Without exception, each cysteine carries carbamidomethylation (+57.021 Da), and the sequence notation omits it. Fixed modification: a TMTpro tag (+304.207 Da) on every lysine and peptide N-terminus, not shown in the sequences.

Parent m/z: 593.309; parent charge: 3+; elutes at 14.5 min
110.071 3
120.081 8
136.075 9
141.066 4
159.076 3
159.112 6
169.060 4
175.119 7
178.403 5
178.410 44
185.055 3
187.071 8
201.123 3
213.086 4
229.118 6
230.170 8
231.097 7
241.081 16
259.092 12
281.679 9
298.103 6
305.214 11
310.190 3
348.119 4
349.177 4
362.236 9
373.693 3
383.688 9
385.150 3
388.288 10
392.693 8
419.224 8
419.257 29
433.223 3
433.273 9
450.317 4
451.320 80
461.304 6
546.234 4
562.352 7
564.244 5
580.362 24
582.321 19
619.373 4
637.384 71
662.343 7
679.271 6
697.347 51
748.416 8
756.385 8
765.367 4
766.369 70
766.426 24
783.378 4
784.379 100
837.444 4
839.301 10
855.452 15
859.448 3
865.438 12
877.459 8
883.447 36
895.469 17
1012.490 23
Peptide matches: {"NYDSVEEGEK": 0.99}
Mods: only the fixed ones; Share of listed intensity explained: 76%; Bonds covered: 9 of 9; Observed mass: 1776.905 Da; Peptide ends: one end was not made by the enzyme
Peak assignments: 136.075 = immonium Y; 159.076 = internal EG-CO; 169.060 = internal EG-H2O; 187.071 = internal EG; 201.123 = internal VE-CO; 229.118 = internal VE; 231.097 = internal EE-CO; 241.081 = internal EE-H2O; 259.092 = internal EE; 281.679 = y2-H2O++; 305.214 = cleaved tag; 310.190 = y3-H2O++; 419.257 = b1; 451.320 = y1; 562.352 = y2-H2O; 580.362 = y2; 582.321 = b2; 619.373 = y3-H2O; 637.384 = y3; 697.347 = b3; 748.416 = y4-H2O; 756.385 = a4; 766.369 = b4-H2O; 766.426 = y4; 784.379 = b4; 855.452 = a5; 865.438 = b5-H2O; 877.459 = y5-H2O; 883.447 = b5; 895.469 = y5; 1012.490 = b6

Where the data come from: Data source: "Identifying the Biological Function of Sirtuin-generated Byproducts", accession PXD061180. The sample originates from Homo sapiens. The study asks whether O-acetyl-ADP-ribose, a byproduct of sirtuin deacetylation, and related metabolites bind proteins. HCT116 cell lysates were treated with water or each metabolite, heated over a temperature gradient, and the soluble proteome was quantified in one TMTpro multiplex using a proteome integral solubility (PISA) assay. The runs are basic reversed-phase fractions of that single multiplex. Experimental condition: strain: HCT116; material: cell lysate; extract: soluble fraction after 48-58 °C heat gradient; multiplexed treatments: water control, O-acetyl-ADP-ribose, ADP-ribose, nicotinamide, NAD, AMP (1 mM each). Cleavage enzyme: trypsin. The peptide ions were fragmented by HCD; the mass spectrometer was Orbitrap Fusion Lumos.